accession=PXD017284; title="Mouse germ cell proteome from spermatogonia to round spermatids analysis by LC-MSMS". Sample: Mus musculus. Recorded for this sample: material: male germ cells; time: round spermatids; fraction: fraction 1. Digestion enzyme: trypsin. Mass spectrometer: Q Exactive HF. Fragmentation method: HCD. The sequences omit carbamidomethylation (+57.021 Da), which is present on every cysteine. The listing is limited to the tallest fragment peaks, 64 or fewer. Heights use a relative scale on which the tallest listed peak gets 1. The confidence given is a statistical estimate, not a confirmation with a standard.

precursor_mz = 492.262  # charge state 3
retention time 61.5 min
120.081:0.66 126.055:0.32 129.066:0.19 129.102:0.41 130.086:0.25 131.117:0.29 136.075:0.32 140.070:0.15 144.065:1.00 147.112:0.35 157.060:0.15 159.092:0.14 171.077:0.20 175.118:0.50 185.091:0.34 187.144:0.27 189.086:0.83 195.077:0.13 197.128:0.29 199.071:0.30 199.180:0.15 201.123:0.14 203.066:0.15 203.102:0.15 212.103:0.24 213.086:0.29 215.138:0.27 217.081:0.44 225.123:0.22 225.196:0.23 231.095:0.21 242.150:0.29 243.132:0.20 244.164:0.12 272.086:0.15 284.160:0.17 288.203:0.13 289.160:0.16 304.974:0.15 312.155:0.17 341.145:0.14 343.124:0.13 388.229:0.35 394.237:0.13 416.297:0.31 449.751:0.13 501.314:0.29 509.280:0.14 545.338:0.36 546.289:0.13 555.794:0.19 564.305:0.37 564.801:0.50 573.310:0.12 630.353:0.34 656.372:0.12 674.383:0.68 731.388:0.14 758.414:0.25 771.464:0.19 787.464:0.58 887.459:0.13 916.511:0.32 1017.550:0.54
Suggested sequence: DTLQTELEELRK [0.99]
Monoisotopic mass: 1473.7675 Da
Explained intensity: 40%
Organism: Mus musculus
Order not fixed by the main ion series: D1-T2, L10-R11
Fragment assignments:
* 129.102 = y1-H2O
* 130.086 = y1-NH3
* 147.112 = y1
* 189.086 = a2
* 199.071 = b2-H2O
* 217.081 = b2
* 312.155 = b3-H2O
* 394.237 = y6^2
* 416.297 = y3
* 449.751 = y7-H2O^2
* 509.280 = y8^2
* 545.338 = y4
* 564.305 = y9-H2O^2
* 564.801 = y9-NH3^2
* 573.310 = y9^2
* 656.372 = y5-H2O
* 674.383 = y5
* 787.464 = y6
* 916.511 = y7
* 1017.550 = y8